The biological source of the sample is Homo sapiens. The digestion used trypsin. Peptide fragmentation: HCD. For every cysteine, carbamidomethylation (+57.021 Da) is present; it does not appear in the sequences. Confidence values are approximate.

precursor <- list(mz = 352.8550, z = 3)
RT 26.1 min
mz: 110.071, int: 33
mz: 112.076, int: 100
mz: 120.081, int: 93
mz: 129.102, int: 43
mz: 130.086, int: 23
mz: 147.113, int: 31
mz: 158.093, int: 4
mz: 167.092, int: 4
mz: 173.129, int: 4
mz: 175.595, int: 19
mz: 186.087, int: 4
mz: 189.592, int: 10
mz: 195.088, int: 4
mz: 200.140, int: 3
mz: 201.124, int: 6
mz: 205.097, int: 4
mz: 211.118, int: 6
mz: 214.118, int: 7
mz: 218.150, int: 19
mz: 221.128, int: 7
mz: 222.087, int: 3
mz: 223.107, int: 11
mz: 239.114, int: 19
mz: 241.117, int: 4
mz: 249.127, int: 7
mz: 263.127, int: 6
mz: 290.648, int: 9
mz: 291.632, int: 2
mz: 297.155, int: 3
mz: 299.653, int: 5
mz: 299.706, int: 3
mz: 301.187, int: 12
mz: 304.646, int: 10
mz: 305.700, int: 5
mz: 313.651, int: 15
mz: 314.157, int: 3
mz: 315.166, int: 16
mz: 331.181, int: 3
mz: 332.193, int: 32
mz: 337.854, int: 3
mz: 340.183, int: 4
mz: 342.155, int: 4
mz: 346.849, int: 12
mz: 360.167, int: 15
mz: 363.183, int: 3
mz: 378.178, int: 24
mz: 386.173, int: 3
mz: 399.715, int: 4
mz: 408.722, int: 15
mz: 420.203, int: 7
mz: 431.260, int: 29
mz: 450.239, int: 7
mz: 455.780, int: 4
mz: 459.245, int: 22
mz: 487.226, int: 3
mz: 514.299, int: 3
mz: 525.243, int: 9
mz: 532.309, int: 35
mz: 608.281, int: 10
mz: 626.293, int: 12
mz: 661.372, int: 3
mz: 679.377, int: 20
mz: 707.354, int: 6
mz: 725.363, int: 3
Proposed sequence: [Acetyl]-PTHFTVNAK
Estimated confidence: high
Formula: C48H73N13O14
Calculated mass: 1055.5400 Da
Bond coverage: 8 of 8
Precursor neutral mass: 1055.543 Da
Residues whose order the peaks leave open: none
Fragment ions: a1 (112.076) | Imm-F (120.081) | y1-18 (129.102) | y5 (532.309) | Imm-H (110.071) | y3 (332.193) | y1 (147.113) | y4 (431.260) | b3 (378.178) | y1-17 (130.086) | y8^2 (459.245) | y6 (679.377) | y2 (218.150) | int. TH (239.114) | y3-17 (315.166) | b3-18 (360.167) | b5^2 (313.651) | y7^2 (408.722) | p-18^3 (346.849) | b5 (626.293) | b2-18 (223.107) | b5-18 (608.281) | b3^2 (189.592) | b5-18^2 (304.646) | b4 (525.243) | int. VN (214.118) | b7^2 (420.203) | y8-18^2 (450.239) | int. TH-28 (211.118) | b4^2 (263.127) | b6-18 (707.354) | y2-17 (201.124) | int. NA (186.087) | int. NA-28 (158.093) | y7-18^2 (399.715) | b2 (241.117) | b6^2 (363.183) | y5-18 (514.299) | y2-18 (200.140) | b6 (725.363) | y6-18 (661.372)